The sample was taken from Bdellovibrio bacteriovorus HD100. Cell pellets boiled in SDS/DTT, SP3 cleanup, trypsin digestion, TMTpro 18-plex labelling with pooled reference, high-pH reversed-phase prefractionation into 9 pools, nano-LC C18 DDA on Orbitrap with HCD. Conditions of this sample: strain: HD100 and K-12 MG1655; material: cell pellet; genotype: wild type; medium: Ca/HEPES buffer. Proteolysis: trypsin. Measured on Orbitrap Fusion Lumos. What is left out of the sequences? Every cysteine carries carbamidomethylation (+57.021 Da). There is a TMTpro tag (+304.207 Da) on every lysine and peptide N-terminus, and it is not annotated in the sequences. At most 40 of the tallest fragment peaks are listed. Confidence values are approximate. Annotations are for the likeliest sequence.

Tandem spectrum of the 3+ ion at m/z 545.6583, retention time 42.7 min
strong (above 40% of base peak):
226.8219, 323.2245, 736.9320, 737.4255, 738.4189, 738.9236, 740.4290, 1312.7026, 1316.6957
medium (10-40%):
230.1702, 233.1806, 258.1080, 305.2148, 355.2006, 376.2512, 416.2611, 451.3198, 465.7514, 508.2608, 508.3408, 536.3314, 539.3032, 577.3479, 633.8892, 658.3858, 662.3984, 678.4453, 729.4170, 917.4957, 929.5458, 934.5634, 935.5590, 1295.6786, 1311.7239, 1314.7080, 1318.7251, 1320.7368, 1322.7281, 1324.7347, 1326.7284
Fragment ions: 539.3032: y5; 577.3479: b5^2; 633.8892: b6^2; 662.3984: b7^2; 305.2148: whole tag
Call: EKVMGIGHR
ID confidence: 90%
Competing matches: none close
Modified residues: only the fixed ones | Elemental formula: C59[13C]14H125N17[15N]4O18S | Mass error: -3.2 ppm | Cleavages seen: 4 of 8 | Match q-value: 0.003 | Protein: Citrate synthase (citZ, Q6MQB4) | Location: 258-266 | Taxon: Bdellovibrio bacteriovorus | Neutral mass: 1633.953 Da | Order taken from the database: E1-M4, H8-R9